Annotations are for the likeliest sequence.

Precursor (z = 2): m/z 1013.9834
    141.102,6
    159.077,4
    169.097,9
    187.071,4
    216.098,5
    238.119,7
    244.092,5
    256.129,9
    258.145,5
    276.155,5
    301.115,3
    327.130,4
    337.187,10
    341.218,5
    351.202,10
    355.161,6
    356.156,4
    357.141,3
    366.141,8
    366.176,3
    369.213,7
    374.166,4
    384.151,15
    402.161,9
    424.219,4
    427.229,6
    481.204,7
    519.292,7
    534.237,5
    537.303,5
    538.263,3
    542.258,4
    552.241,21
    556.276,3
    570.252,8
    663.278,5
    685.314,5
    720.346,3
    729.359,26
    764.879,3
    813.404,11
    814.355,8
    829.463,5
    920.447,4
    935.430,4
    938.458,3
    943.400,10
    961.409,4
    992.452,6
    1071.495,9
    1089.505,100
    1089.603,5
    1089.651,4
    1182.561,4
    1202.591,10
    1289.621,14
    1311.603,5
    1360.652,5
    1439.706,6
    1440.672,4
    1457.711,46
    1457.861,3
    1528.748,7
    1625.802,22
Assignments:
276.16  y2 +EK
534.24  y4 +EE
663.28  y5 +E
935.43  y8 +GSK
992.45  y9 +G
1089.51  y10 +P
1202.59  y11 +L
1289.62  y12 +S
1360.65  y13 +A
1457.71  y14 +P
729.36  y14²⁺
1528.75  y15 +A
764.88  y15²⁺
1625.80  y16 +P
813.40  y16²⁺
187.07  b2 +GE
244.09  b3 +G
301.12  b4 +G
402.16  b5 +T
570.25  b7 +PA
938.46  b11
258.15  y2-H2O
1071.50  y10-H2O
1439.71  y14-H2O
1440.67  y14-NH3
384.15  b5-H2O
481.20  b6-H2O
552.24  b7-H2O
920.45  b11-H2O
159.08  a2
216.10  a3
374.17  a5
542.26  a7
141.10  int PA-CO
169.10  int PA
238.12  int GTP-H2O
256.13  int GTP
337.19  int PAPA
369.21  int PASL
424.22  int PAPAS
427.23  int PGGSK
537.30  int PAPASL
556.28  int PGGSKE
Best hit: GEGGTPAPASLPGGSKEEEEK (prob. 0.99)
Formula: C84H135N23O35 | Theoretical neutral mass: 2025.9491 Da | Matched intensity: 81% | Cleavages seen: 15 of 20 | Protein: Zinc finger protein 385A (ZNF385A, Q96PM9) | Position in protein: 176-196 | Species: Homo sapiens | Stretches of unproven order: G1-E2, G14-K16, E20-K21

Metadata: Sample species: Homo sapiens. Conditions of this sample: clinical group: histologically normal; time: adult; material: retina; extract: basic reversed-phase peptide fractionation; method: basic reversed-phase fractionation, LTQ Orbitrap Elite; fraction: 16. Protein digestion was performed with trypsin. Fragmentation = HCD.